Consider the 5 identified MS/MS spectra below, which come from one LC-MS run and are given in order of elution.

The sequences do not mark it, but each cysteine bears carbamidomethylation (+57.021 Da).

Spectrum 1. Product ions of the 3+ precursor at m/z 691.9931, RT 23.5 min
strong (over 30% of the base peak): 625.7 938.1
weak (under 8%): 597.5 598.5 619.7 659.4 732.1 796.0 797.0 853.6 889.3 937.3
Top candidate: VTPADQGPDPQNKACSFNK (confidence 90%)
What each peak is:
y10^2+	597.5
y17^2+	937.3
y17^3+	625.7

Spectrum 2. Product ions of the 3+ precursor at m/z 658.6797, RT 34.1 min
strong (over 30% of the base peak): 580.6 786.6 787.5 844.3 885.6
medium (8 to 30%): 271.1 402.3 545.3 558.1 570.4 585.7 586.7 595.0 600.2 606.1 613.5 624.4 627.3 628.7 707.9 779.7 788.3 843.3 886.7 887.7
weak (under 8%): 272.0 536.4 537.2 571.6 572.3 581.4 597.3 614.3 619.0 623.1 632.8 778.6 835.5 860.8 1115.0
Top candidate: CKICGLQTKVESPQGLR (confidence 99%)
What each peak is:
y5	570.4
y7	786.6
y8	885.6
y10^2+	558.1
b3	402.3
b10^2+	595.0
b15^2+	844.3
b9-H2O^2+	536.4
b2-H2O or y2-NH3	271.1
b9^2+ or b4-NH3	545.3
y8 13C	886.7

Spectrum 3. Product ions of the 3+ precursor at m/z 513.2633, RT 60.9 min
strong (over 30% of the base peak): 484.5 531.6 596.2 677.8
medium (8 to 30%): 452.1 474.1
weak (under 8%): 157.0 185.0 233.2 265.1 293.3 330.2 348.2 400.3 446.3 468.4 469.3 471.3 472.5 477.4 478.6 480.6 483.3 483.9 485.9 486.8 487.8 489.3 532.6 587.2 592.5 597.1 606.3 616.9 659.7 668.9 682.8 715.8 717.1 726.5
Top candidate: SPYEDFNIQIRR (confidence 99%)
What each peak is:
y6^2+	400.3
y7^2+	474.1
y8^2+	531.6
y9^2+	596.2
y10^2+	677.8
y10^3+	452.1
b2	185.0
b3	348.2
b4	477.4
b8^2+	483.9
b3-H2O	330.2

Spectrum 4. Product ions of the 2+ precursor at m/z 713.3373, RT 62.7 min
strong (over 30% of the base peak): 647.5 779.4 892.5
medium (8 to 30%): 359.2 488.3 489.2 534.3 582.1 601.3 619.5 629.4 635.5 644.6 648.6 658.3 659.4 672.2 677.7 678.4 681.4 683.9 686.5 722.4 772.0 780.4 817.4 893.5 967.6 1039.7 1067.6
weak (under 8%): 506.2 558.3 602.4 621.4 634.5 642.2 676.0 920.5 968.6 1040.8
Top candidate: ASDLFLGSM[Oxidation]EPSR (confidence 99%)
What each peak is:
y3	359.2
y4	488.3
y6	722.4
y7	779.4
y8	892.5
y9	1039.7
y11^2+	634.5
b5	534.3
b6	647.5
b10	1067.6
b6-H2O	629.4
b7-H2O	686.5
b9-H2O	920.5
a5	506.2
b6 13C	648.6
y7 13C	780.4
y8 13C	893.5
y9 13C	1040.8

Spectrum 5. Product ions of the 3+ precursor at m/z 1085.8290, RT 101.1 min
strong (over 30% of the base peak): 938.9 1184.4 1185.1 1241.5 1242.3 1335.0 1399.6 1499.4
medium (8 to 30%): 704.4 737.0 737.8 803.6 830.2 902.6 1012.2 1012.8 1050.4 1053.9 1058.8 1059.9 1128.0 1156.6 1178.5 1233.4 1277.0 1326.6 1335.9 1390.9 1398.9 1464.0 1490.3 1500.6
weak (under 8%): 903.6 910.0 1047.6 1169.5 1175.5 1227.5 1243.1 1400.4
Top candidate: VCAEEWNGGETFGCSVREEGVVVAEESIR (confidence 90%)
What each peak is:
y6	704.4
y7	803.6
y8	902.6
y10	1058.8
y13^2+	737.0
y15^2+	830.2
y16^2+	910.0
y17^2+	938.9
y18^2+	1012.2
y22^2+	1184.4
y23^2+	1241.5
y25^2+	1398.9
b11	1233.4
b20^2+	1128.0
b22^2+	1227.5
b23^2+	1277.0
y8 13C	903.6
y10 13C	1059.9

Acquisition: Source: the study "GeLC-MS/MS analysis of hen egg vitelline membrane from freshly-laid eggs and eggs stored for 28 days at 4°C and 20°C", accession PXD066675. The sample was sourced from Gallus gallus. Recorded for this sample: strain: Lohmann Tradition laying hens; material: egg vitelline membrane; time: 28 days storage; treatment: storage at 4 °C. The proteins had been digested by trypsin. Data acquired on LTQ Orbitrap Velos. Fragment m/z values are accurate only to about 0.5.